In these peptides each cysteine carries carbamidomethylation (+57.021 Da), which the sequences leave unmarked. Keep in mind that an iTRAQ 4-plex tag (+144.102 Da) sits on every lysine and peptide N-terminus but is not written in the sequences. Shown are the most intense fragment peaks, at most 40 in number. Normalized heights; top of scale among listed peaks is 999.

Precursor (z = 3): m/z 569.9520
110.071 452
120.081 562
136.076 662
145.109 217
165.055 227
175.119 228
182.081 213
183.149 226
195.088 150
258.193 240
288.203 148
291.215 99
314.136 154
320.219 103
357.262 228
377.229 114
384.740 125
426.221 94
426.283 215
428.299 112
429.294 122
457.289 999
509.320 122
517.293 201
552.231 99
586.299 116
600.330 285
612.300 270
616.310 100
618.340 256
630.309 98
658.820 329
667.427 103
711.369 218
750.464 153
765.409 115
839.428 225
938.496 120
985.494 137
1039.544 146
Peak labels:
mz,ion
182.081,y1 +Y
586.299,y5
258.193,b1 +I
357.262,b2 +V
517.293,b3 +C
618.340,b4 +T
765.409,b5 +F
985.494,b7 +YG
630.309,b9²⁺ +HH
658.820,b10²⁺ +G
600.330,b4-H2O
195.088,int. GH
110.071,H immonium
120.081,F immonium
136.076,Y immonium
145.109,intact tag
Rank 1: IVCTFYGHHGPIY [confident]
Mods: only the fixed ones
Mass error: -1.1 ppm
Matched intensity: 49%
Bond coverage: 10 of 12
Protein: Dynein axonemal intermediate chain 2 (Dnai2, A2AC93)
Protein positions: 356-368
Precursor neutral mass: 1706.834 Da
Specificity: one end was not made by the enzyme
Order not fixed by the main ion series: Y6-G7, P11-I12

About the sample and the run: The sample derives from Mus musculus. Experimental condition: material: sperm; itraq mix: Cmtm4 knockout and wild type. Enzyme used for proteolysis: trypsin. The experiment used Q Exactive as its mass spectrometer.